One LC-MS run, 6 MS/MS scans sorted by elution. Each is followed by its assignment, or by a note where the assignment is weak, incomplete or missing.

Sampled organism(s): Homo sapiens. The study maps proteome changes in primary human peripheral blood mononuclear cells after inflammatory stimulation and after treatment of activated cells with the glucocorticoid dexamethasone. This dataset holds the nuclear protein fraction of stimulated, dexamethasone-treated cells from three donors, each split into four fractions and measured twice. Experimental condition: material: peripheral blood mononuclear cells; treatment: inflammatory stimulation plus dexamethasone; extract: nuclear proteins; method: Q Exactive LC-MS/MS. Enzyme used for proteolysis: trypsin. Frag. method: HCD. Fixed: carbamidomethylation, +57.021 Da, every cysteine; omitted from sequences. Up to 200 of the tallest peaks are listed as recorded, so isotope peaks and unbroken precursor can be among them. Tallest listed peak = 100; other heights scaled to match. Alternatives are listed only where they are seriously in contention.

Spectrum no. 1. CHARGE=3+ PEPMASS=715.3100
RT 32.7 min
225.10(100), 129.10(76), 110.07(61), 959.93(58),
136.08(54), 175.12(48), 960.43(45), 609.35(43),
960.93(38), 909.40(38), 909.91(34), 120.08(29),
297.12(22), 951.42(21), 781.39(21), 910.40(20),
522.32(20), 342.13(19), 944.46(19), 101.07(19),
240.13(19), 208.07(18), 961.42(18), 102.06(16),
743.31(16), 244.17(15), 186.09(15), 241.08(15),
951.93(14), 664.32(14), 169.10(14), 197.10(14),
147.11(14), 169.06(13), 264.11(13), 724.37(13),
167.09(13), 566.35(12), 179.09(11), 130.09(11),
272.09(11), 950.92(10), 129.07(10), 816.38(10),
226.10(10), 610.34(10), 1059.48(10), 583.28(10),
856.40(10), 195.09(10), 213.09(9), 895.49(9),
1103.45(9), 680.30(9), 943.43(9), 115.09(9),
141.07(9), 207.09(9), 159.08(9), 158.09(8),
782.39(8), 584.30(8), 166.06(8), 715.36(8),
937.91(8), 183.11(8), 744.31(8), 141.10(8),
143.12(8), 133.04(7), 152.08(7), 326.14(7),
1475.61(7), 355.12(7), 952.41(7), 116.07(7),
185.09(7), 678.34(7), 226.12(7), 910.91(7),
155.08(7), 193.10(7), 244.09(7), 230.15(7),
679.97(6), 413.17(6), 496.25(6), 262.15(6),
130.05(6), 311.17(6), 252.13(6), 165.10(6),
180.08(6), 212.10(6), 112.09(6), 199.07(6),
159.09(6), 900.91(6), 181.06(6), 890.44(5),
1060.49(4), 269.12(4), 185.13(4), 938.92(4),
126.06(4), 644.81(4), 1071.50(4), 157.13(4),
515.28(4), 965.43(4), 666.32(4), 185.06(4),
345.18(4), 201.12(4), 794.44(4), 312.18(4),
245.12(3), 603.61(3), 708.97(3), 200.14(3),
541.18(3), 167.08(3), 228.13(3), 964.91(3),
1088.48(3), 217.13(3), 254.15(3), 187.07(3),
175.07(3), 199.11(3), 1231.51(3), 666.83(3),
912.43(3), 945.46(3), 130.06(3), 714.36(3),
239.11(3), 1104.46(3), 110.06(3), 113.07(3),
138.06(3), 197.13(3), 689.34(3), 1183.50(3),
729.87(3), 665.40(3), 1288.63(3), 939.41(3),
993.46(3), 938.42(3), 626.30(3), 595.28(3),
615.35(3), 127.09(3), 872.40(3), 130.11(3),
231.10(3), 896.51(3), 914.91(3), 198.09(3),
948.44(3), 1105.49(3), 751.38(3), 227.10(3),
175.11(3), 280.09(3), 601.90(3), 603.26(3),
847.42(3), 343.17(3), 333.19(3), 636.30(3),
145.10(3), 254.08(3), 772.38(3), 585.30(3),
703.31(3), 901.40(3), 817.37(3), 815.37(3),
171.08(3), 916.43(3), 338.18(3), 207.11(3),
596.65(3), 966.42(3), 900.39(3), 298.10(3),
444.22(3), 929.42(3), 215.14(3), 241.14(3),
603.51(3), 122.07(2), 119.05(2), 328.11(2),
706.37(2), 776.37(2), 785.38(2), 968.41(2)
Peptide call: SHTGERPFQCSLCSYASR as its M+1 isotope [probable, 90%]
Cleavages seen: 13 of 17
Protein's organism: Homo sapiens
Matched peaks:
* 175.12 = y1+ +R
* 262.15 = y2+ +S
* 333.19 = y3+ +A
* 496.25 = y4+ +Y
* 583.28 = y5+ +S
* 743.31 = y6+ +C
* 856.40 = y7+ +L
* 943.43 = y8+ +S
* 1103.45 = y9+ +C
* 1231.51 = y10+ +Q
* 816.38 = y13++ +RPF
* 909.40 = y15++ +GE
* 959.93 = y16++ +T
* 225.10 = b2+ +SH
* 326.14 = b3+ +T
* 912.43 = b8+
* 158.09 = y1-NH3+
* 245.12 = y2-NH3+
* 900.39 = y15-H2O++
* 900.91 = y15-NH3++
* 950.92 = y16-H2O++
* 951.42 = y16-NH3++
* 207.09 = b2-H2O+
* 1183.50 = b10-NH3+
* 197.10 = a2+
* 708.97 = precursor-H2O+++
* 343.17 = int. GER
* 444.22 = int. TGER
* 101.07 = imm Q
* 102.06 = imm E
* 110.07 = imm H
* 112.09 = imm R-NH3
* 120.08 = imm F
* 133.04 = imm C(cam)
* 136.08 = imm Y
* 226.10 = b2+ 13C
* 227.10 = b2+ 13C2
* 901.40 = y15-NH3++ 13C
* 909.91 = y15++ 13C
* 951.93 = y16-NH3++ 13C
* 960.43 = y16++ 13C
* 960.93 = y16++ 13C2
* 1104.46 = y9+ 13C

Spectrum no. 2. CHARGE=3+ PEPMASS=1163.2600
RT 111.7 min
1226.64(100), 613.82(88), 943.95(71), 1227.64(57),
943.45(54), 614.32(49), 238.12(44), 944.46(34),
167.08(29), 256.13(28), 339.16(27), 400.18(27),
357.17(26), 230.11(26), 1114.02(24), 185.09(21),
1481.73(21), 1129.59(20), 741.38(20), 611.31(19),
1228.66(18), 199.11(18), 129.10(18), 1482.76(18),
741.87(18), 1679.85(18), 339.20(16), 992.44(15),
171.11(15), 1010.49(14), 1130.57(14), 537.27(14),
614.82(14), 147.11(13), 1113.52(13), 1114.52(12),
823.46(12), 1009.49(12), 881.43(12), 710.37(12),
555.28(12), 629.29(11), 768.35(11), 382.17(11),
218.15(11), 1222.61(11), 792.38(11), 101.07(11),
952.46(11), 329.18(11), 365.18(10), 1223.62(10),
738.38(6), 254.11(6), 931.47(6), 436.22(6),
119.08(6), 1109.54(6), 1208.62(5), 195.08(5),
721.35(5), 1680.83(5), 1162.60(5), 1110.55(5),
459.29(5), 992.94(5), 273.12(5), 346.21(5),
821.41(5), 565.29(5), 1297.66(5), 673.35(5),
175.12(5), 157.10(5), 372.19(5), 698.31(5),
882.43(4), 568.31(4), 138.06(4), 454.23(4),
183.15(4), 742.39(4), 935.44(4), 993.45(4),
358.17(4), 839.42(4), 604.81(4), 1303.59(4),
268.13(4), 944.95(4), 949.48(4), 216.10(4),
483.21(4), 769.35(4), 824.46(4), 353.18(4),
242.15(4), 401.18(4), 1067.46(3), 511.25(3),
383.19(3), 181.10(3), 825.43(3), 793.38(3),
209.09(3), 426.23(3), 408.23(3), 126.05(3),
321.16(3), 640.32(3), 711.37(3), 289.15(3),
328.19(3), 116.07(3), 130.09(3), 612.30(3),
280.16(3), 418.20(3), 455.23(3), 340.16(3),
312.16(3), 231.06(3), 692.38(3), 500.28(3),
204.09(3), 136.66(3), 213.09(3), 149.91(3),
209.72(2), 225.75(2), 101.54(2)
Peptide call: TQPSSQPLQSGQVLPSATPTPSAPPTSQQELQAK as its M+1 isotope [favoured, 65%]; alternatively TQPSSQPLQSGQ(+0.98)VLPSATPTPSAPPTSQQELQAK [outside chance, 20%]
The extra dalton could be deamidation or an isotope peak.
Protein's organism: Homo sapiens
Matched peaks (best match):
* 147.11 = y1+ +K
* 218.15 = y2+ +A
* 346.21 = y3+ +Q
* 459.29 = y4+ +L
* 931.47 = y8+
* 1129.59 = y10+ +PT
* 565.29 = y10++
* 1226.64 = y11+ +P
* 613.82 = y11++
* 741.38 = y14++ +PSA
* 1679.85 = y16+ +PT
* 230.11 = b2+ +TQ
* 629.29 = b6+
* 839.42 = b8+ +PL
* 129.10 = y1-H2O+
* 130.09 = y1-NH3+
* 329.18 = y3-NH3+
* 1208.62 = y11-H2O+
* 604.81 = y11-H2O++
* 213.09 = b2-NH3+
* 483.21 = b5-H2O+
* 821.41 = b8-H2O+
* 949.48 = b9-H2O+
* 238.12 = int. PSA-H2O
* 256.13 = int. PSA
* 273.12 = int. QSG
* 339.20 = int. QPL
* 353.18 = int. PSAP
* 357.17 = int. PSAT
* 372.19 = int. SGQV
* 383.19 = int. PTPS
* 400.18 = int. QPSS
* 426.23 = int. SQPL
* 454.23 = int. PSATP
* 511.25 = int. PPTSQ
* 555.28 = int. PSATPT
* 611.31 = int. PLQSGQ
* 101.07 = imm Q
* 401.18 = int. QPSS 13C
* 614.32 = y11++ 13C
* 614.82 = y11++ 13C2
* 741.87 = y14++ 13C
* 1227.64 = y11+ 13C

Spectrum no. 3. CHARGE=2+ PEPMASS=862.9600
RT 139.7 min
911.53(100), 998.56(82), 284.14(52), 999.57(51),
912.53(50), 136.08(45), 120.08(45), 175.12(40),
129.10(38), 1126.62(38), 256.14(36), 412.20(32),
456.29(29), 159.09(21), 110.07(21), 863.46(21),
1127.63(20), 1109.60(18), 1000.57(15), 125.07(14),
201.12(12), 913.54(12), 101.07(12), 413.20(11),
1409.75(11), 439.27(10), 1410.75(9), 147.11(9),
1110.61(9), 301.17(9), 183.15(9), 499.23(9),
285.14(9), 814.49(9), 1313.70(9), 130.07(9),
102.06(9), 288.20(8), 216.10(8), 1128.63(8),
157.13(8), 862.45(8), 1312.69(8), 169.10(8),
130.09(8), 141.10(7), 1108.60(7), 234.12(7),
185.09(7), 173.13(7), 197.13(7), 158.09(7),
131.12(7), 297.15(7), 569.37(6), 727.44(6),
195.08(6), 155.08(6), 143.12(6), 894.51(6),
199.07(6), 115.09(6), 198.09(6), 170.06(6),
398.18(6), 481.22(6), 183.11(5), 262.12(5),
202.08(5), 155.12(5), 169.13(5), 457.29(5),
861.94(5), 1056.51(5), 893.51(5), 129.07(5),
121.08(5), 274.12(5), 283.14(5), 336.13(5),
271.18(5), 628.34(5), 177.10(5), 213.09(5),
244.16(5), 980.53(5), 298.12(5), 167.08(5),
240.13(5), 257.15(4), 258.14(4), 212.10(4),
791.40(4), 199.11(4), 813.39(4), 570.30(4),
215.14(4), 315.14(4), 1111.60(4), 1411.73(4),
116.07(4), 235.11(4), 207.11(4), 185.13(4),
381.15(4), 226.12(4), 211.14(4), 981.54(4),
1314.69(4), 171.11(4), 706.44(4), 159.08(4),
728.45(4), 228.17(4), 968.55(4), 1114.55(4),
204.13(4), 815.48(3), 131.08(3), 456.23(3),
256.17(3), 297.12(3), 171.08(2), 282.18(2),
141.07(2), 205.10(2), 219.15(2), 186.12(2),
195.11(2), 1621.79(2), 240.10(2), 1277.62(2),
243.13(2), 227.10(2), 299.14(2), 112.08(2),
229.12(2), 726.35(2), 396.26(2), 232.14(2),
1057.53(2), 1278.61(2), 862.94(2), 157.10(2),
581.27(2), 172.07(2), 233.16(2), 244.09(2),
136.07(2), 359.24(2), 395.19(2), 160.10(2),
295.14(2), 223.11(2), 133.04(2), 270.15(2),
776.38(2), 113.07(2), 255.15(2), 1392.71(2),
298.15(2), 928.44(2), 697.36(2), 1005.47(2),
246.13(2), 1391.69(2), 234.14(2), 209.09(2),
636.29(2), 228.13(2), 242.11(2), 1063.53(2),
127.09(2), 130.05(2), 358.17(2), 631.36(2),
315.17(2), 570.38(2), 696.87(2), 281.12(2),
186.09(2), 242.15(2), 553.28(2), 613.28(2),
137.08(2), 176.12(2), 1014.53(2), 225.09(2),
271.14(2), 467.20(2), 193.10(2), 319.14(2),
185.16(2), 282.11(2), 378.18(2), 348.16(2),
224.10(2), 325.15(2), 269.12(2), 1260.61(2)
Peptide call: ISNPWQSPSGTLPALR as its M+1 isotope [probable, 90%]
Cleavages seen: 12 of 15
Protein's organism: Homo sapiens
Matched peaks:
* 175.12 = y1+ +R
* 288.20 = y2+ +L
* 359.24 = y3+ +A
* 456.29 = y4+ +P
* 569.37 = y5+ +L
* 727.44 = y7+ +GT
* 911.53 = y9+ +PS
* 998.56 = y10+ +S
* 1126.62 = y11+ +Q
* 1312.69 = y12+ +W
* 1409.75 = y13+ +P
* 201.12 = b2+ +IS
* 315.17 = b3+ +N
* 726.35 = b6+ +PWQ
* 813.39 = b7+ +S
* 158.09 = y1-NH3+
* 271.18 = y2-NH3+
* 439.27 = y4-NH3+
* 894.51 = y9-NH3+
* 1108.60 = y11-H2O+
* 1109.60 = y11-NH3+
* 696.87 = y13-NH3++
* 183.11 = b2-H2O+
* 297.15 = b3-H2O+
* 395.19 = b4-NH3+
* 581.27 = b5-NH3+
* 173.13 = a2+
* 131.08 = int. GT-CO
* 141.07 = int. GT-H2O
* 141.10 = int. PA-CO
* 157.10 = int. SP-CO
* 157.13 = int. AL-CO
* 159.08 = int. GT
* 167.08 = int. SP-H2O
* 169.10 = int. PA
* 183.15 = int. LP-CO
* 185.09 = int. SP
* 185.13 = int. AL
* 197.13 = int. TL-H2O
* 198.09 = int. QS-H2O
* 202.08 = int. SN
* 211.14 = int. LP
* 212.10 = int. NP
* 215.14 = int. TL
* 216.10 = int. QS
* 224.10 = int. PSG-H2O
* 242.11 = int. PSG
* 256.14 = int. PW-CO
* 281.12 = int. SNP-H2O
* 282.18 = int. LPA
* 284.14 = int. PW
* 299.14 = int. SNP
* 398.18 = int. NPW
* 412.20 = int. PWQ
* 499.23 = int. PWQS
* 101.07 = imm Q
* 159.09 = imm W
* 160.10 = imm W 13C
* 176.12 = y1+ 13C
* 257.15 = int. PW-CO 13C
* 285.14 = int. PW 13C
* 413.20 = int. PWQ 13C
* 457.29 = y4+ 13C
* 728.45 = y7+ 13C
* 912.53 = y9+ 13C
* 913.54 = y9+ 13C2
* 999.57 = y10+ 13C
* 1000.57 = y10+ 13C2
* 1110.61 = y11-NH3+ 13C
* 1127.63 = y11+ 13C
* 1128.63 = y11+ 13C2
* 1313.70 = y12+ 13C
* 1410.75 = y13+ 13C

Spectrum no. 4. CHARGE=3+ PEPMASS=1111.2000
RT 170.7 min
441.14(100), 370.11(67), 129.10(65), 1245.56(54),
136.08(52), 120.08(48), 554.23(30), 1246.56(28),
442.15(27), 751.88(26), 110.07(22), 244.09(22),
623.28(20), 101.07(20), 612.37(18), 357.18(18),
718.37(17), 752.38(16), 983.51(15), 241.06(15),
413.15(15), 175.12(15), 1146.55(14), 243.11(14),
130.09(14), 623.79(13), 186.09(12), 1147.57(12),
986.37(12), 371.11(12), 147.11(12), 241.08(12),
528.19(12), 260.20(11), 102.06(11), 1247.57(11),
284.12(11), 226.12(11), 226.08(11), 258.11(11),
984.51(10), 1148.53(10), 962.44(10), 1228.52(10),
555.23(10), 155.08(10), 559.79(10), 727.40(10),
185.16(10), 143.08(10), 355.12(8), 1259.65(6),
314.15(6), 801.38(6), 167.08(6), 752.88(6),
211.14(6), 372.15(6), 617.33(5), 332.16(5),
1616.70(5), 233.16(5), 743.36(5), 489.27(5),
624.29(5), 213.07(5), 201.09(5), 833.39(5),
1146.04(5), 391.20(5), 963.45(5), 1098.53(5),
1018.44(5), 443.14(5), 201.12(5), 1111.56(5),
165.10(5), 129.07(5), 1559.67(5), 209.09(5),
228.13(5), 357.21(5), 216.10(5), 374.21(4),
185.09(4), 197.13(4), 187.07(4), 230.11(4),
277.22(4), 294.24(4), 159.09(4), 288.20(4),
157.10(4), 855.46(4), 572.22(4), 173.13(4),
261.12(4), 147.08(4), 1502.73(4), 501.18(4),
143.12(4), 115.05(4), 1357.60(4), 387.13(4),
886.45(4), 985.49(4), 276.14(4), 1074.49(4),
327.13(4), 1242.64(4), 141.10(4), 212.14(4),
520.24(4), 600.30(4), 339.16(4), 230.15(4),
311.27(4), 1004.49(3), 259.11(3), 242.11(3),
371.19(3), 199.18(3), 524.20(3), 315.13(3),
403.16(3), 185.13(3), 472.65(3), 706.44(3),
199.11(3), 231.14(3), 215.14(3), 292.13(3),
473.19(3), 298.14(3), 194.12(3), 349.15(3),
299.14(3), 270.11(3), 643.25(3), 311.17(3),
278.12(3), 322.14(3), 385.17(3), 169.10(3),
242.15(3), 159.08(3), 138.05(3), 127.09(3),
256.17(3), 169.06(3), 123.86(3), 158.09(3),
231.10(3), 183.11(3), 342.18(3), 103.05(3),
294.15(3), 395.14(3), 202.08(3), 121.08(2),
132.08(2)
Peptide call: AALDKIDQQYLNEIVGGQEPGEEDTQNDLK as its M+1 isotope [probable, 85%]
Cleavages seen: 21 of 29
Protein's organism: Homo sapiens
Matched peaks:
* 147.11 = y1+ +K
* 260.20 = y2+ +L
* 489.27 = y4+ +ND
* 617.33 = y5+ +Q
* 718.37 = y6+ +T
* 833.39 = y7+ +D
* 962.44 = y8+ +E
* 1148.53 = y10+ +GE
* 1245.56 = y11+ +P
* 623.28 = y11++
* 1559.67 = y14+ +GQE
* 1616.70 = y15+ +G
* 143.08 = b2+ +AA
* 256.17 = b3+ +L
* 371.19 = b4+ +D
* 612.37 = b6+ +KI
* 727.40 = b7+ +D
* 855.46 = b8+ +Q
* 983.51 = b9+ +Q
* 1146.55 = b10+ +Y
* 1259.65 = b11+ +L
* 1502.73 = b13+ +NE
* 751.88 = b13++
* 886.45 = b16++ +IVG
* 129.10 = y1-H2O+
* 130.09 = y1-NH3+
* 357.21 = y3-H2O+
* 600.30 = y5-NH3+
* 1228.52 = y11-NH3+
* 1242.64 = b11-NH3+
* 743.36 = b13-NH3++
* 243.11 = int. GGQ
* 284.12 = int. EPG
* 315.13 = int. GQE
* 342.18 = int. VGGQ
* 357.18 = int. IDQ
* 372.15 = int. DQQ
* 391.20 = int. YLN
* 520.24 = int. YLNE
* 528.19 = int. PGEED
* 101.07 = imm Q
* 102.06 = imm E
* 136.08 = imm Y
* 623.79 = y11++ 13C
* 624.29 = y11++ 13C2
* 752.38 = b13++ 13C
* 752.88 = b13++ 13C2
* 963.45 = y8+ 13C
* 984.51 = b9+ 13C
* 1147.57 = b10+ 13C
* 1246.56 = y11+ 13C
* 1247.57 = y11+ 13C2

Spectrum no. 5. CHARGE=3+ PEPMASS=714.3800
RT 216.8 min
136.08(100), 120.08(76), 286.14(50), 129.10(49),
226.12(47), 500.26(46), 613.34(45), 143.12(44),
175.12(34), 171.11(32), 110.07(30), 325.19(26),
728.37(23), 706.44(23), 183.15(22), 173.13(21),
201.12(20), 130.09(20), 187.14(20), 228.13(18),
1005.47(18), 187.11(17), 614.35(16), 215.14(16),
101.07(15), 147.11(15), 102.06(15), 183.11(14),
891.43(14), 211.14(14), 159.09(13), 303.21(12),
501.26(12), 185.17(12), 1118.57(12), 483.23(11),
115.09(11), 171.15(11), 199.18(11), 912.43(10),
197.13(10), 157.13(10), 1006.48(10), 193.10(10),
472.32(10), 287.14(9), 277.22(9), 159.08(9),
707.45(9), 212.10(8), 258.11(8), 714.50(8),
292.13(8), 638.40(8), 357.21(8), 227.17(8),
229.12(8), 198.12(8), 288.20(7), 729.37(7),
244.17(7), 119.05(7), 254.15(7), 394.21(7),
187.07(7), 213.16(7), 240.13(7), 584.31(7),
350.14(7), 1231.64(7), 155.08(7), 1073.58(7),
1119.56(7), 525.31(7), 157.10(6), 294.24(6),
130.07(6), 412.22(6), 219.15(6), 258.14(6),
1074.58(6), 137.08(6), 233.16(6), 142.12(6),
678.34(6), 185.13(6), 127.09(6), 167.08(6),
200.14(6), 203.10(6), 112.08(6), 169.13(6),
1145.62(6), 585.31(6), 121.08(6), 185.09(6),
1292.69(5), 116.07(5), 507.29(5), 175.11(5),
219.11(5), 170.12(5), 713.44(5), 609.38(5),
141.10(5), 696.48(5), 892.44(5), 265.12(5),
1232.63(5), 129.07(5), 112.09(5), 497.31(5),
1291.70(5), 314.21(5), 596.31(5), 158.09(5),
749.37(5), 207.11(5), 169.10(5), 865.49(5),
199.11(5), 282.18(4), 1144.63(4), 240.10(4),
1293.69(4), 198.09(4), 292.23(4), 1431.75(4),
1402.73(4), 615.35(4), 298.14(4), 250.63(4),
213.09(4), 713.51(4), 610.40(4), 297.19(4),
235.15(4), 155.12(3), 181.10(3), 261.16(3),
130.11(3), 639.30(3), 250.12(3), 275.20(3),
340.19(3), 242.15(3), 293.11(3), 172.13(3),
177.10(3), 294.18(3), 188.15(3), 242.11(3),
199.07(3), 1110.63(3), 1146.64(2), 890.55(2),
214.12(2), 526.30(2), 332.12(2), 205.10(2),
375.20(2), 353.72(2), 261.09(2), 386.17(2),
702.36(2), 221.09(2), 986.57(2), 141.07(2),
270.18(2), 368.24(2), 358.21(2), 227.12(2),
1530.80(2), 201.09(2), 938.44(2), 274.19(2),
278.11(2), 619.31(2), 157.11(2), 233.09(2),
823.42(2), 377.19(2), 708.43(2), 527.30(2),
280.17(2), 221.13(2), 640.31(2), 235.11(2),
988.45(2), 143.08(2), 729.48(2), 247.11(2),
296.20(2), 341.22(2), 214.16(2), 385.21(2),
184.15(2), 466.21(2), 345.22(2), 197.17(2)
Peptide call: GLDVPQ(+0.98)VSLIINYDLPNNR [probable, 90%]; alternatively GLDVPQVSLIINYDLPNNR as its M+1 isotope [outside chance, 5%]
The extra dalton could be deamidation or an isotope peak.
Cleavages seen: 11 of 18
Protein's organism: Homo sapiens
Matched peaks (best match):
* 175.12 = y1+ +R
* 500.26 = y4+ +PNN
* 250.63 = y4++
* 613.34 = y5+ +L
* 728.37 = y6+ +D
* 891.43 = y7+ +Y
* 1005.47 = y8+ +N
* 1118.57 = y9+ +I
* 1231.64 = y10+ +I
* 171.11 = b2+ +GL
* 286.14 = b3+ +D
* 385.21 = b4+ +V
* 157.11 = y1-H2O+
* 158.09 = y1-NH3+
* 386.17 = y3-NH3+
* 483.23 = y4-NH3+
* 596.31 = y5-NH3+
* 988.45 = y8-NH3+
* 143.12 = a2+
* 258.14 = a3+
* 357.21 = a4+
* 296.20 = int. SLI-H2O
* 314.21 = int. SLI
* 325.19 = int. LPN
* 341.22 = int. IIN
* 112.09 = imm R-NH3
* 136.08 = imm Y
* 137.08 = imm Y 13C
* 287.14 = b3+ 13C
* 358.21 = a4+ 13C
* 501.26 = y4+ 13C
* 614.35 = y5+ 13C
* 615.35 = y5+ 13C2
* 729.37 = y6+ 13C
* 1006.48 = y8+ 13C
* 1119.56 = y9+ 13C
* 1232.63 = y10+ 13C

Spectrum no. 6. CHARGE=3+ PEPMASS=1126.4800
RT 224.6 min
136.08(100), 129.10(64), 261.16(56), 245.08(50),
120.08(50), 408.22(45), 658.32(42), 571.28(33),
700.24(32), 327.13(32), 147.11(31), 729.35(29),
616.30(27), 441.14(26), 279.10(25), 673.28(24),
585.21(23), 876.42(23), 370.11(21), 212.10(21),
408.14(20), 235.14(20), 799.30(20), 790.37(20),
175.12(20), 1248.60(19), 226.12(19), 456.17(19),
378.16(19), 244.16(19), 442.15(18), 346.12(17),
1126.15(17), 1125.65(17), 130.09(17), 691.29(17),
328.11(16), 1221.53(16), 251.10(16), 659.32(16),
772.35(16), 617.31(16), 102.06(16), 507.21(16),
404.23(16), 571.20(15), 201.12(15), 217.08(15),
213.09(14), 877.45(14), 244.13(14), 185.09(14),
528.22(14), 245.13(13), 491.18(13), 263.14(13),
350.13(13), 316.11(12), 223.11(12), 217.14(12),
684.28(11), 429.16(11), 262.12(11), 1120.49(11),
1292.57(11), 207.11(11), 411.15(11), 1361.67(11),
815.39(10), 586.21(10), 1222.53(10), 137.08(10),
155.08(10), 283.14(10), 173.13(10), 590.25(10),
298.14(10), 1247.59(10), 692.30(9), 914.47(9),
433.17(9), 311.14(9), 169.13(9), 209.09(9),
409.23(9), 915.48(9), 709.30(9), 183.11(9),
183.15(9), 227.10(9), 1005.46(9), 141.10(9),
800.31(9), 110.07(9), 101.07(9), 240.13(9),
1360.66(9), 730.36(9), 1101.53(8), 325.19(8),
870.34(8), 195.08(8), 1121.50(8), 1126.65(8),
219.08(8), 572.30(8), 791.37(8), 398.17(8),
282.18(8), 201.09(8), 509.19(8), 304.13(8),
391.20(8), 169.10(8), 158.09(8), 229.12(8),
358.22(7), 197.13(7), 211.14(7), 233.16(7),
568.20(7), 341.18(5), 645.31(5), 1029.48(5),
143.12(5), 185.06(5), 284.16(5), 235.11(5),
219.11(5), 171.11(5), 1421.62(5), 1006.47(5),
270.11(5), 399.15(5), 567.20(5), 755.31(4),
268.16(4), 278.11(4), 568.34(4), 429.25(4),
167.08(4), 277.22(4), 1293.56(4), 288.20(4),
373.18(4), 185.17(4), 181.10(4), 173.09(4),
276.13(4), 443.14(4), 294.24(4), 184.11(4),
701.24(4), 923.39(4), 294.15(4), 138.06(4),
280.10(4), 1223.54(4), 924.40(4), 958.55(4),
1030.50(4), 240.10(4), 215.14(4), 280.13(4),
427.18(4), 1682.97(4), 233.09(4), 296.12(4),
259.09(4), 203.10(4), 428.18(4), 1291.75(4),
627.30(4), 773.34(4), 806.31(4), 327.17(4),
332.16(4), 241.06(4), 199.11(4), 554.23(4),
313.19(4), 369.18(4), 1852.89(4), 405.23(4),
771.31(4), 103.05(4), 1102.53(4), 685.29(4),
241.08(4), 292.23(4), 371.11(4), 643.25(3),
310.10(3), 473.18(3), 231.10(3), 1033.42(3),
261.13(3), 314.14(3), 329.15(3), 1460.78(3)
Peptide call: VYDETTVDPNDEEVAYDEATDEFASYFNK as its M+1 isotope [probable, 90%]
Cleavages seen: 17 of 28
Protein's organism: Homo sapiens
Matched peaks:
* 147.11 = y1+ +K
* 261.16 = y2+ +N
* 408.22 = y3+ +F
* 571.28 = y4+ +Y
* 658.32 = y5+ +S
* 729.35 = y6+ +A
* 876.42 = y7+ +F
* 1005.46 = y8+ +E
* 1120.49 = y9+ +D
* 1221.53 = y10+ +T
* 1292.57 = y11+ +A
* 1421.62 = y12+ +E
* 263.14 = b2+ +VY
* 378.16 = b3+ +D
* 507.21 = b4+ +E
* 709.30 = b6+ +TT
* 923.39 = b8+ +VD
* 129.10 = y1-H2O+
* 130.09 = y1-NH3+
* 244.13 = y2-NH3+
* 391.20 = y3-NH3+
* 590.25 = b5-H2O+
* 691.29 = b6-H2O+
* 790.37 = b7-H2O+
* 235.14 = a2+
* 316.11 = int. DEA
* 327.13 = int. DPN
* 328.11 = int. DET-H2O
* 346.12 = int. DET
* 350.13 = int. AYD
* 398.17 = int. SYF
* 442.15 = int. DPND
* 456.17 = int. PNDE
* 509.19 = int. YDET
* 585.21 = int. PNDEE
* 684.28 = int. PNDEEV
* 102.06 = imm E
* 120.08 = imm F
* 136.08 = imm Y
* 137.08 = imm Y 13C
* 409.23 = y3+ 13C
* 586.21 = int. PNDEE 13C
* 659.32 = y5+ 13C
* 685.29 = int. PNDEEV 13C
* 692.30 = b6-H2O+ 13C
* 730.36 = y6+ 13C
* 791.37 = b7-H2O+ 13C
* 924.40 = b8+ 13C
* 1006.47 = y8+ 13C
* 1121.50 = y9+ 13C
* 1222.53 = y10+ 13C
* 1223.54 = y10+ 13C2
Likely co-fragmented peptide: MLIAM(+15.99)VDVIFADVAQPDQTR (2+, m/z 1125.07): y1+ 175.12, b2+ 245.13, b3+ 358.22, y3+ 404.23, b4+ 429.25, y5+ 616.30, y7+ 815.39, y8+ 914.47